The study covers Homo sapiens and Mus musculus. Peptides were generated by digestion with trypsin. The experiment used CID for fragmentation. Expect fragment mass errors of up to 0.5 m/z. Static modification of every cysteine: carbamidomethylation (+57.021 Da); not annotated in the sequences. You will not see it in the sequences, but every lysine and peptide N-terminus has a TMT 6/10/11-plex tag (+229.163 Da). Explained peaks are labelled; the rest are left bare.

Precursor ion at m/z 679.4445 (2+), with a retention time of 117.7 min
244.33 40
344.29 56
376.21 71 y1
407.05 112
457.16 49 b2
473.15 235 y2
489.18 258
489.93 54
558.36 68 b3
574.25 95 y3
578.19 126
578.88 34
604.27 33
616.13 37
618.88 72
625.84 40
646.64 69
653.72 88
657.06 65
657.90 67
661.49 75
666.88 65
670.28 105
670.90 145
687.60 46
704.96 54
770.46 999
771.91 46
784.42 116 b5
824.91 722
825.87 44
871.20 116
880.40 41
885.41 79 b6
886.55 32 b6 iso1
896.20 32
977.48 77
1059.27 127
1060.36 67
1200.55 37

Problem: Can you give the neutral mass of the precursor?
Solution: A neutral mass of 1356.874 Da follows from (m/z − 1.00728) × 2.

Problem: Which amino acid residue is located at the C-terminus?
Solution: Lysine (K)

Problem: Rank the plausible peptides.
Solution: NLTLLTPK [0.99]

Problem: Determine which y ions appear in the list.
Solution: y1, y2 and y3.